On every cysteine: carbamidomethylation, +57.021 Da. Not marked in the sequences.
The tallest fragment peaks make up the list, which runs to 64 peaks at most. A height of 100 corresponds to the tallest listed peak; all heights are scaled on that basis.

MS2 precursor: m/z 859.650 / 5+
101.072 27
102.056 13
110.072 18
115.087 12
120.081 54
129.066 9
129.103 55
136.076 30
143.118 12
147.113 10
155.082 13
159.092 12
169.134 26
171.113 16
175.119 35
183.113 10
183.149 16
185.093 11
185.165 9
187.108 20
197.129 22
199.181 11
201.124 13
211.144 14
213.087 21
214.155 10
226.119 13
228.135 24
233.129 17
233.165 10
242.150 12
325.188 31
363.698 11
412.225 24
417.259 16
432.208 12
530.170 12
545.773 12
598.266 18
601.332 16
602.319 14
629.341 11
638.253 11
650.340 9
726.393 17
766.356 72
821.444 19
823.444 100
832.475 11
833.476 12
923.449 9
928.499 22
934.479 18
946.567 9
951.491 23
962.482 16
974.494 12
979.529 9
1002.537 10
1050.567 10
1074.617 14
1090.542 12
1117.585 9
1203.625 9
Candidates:
1) KPCPDPAPVQLIVQFLEQASKPSVNEQNQVQPPPDNKR selected as M+1 (likely, 80%)
Measured neutral mass: 4293.214 Da (M+1 peak)
Fragment ions: 101.072 -> Q immonium; 102.056 -> E immonium; 120.081 -> F immonium; 169.134 -> internal PV-CO; 175.119 -> y1; 185.093 -> internal PS; 187.108 -> internal SV; 197.129 -> internal PV; 213.087 -> internal PD; 214.155 -> internal QL-CO; 226.119 -> internal QP; 228.135 -> internal VQ; 242.150 -> internal QL; 325.188 -> internal PVQ; 363.698 -> y6++; 412.225 -> y7++; 417.259 -> y3; 432.208 -> b8++; 545.773 -> b10++; 598.266 -> b5; 602.319 -> b11++; 629.341 -> y5; 650.340 -> b12-NH3++; 726.393 -> y6; 766.356 -> b7; 823.444 -> y7; 934.479 -> y8-NH3; 951.491 -> y8; 962.482 -> b9; 1050.567 -> y9; 1090.542 -> b10; 1203.625 -> b11

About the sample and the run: The sample was taken from Homo sapiens. Conditions of this sample: material: peripheral blood mononuclear cells; treatment: inflammatory stimulation; extract: nuclear proteins; method: Q Exactive LC-MS/MS. The digest was prepared with trypsin. The data were collected using HCD fragmentation.